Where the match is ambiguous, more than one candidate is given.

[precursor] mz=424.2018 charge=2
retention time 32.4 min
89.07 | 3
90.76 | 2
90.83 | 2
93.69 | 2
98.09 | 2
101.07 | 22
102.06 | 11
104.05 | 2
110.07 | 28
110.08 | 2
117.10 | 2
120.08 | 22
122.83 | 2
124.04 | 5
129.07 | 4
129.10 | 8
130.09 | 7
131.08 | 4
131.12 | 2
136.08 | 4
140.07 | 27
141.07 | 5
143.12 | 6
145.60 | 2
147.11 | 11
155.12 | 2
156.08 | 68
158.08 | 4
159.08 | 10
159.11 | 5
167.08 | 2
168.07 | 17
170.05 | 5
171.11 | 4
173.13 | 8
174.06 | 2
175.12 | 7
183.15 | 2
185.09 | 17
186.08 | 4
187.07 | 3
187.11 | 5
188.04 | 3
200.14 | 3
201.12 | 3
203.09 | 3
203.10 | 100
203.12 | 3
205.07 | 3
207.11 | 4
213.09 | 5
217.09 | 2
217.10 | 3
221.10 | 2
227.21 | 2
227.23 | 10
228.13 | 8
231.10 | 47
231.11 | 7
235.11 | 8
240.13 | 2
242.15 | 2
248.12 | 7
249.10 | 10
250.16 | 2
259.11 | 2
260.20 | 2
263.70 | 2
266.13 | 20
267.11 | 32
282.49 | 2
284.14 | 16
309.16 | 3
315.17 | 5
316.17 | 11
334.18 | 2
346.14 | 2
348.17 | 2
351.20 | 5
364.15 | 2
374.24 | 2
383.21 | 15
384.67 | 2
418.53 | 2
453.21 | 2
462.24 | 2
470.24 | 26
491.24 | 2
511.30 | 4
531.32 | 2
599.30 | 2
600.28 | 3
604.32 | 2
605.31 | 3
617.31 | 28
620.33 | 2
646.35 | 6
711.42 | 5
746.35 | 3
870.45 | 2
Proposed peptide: TEFSVQH 99%
Calculated monoisotopic mass: 846.3872 Da
Order not fixed by the main ion series: none
Peak identities:
  101.07 imm. Q
  102.06 imm. E
  110.07 imm. H
  120.08 imm. F
  156.08 y1
  159.11 internal SV-CO
  187.11 internal SV
  200.14 internal VQ-CO
  203.10 a2
  207.11 internal FS-CO
  213.09 b2-H2O
  217.10 internal FS-H2O
  228.13 internal VQ
  231.10 b2
  235.11 internal FS
  266.13 y2-H2O
  267.11 y2-NH3
  284.14 y2
  309.16 y5++
  315.17 internal SVQ
  316.17 internal FSV-H2O
  334.18 internal FSV
  346.14 internal EFS-H2O
  364.15 internal EFS
  383.21 y3
  453.21 y4-NH3
  462.24 internal FSVQ
  470.24 y4
  599.30 y5-H2O
  600.28 y5-NH3
  617.31 y5
  746.35 y6

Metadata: The sample under study is from Danio rerio. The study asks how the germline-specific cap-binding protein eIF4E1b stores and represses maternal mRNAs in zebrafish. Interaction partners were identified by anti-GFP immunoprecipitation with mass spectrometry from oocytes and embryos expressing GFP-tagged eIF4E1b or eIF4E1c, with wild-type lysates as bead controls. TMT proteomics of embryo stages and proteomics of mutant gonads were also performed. Digest: trypsin. Method used for fragmentation: HCD.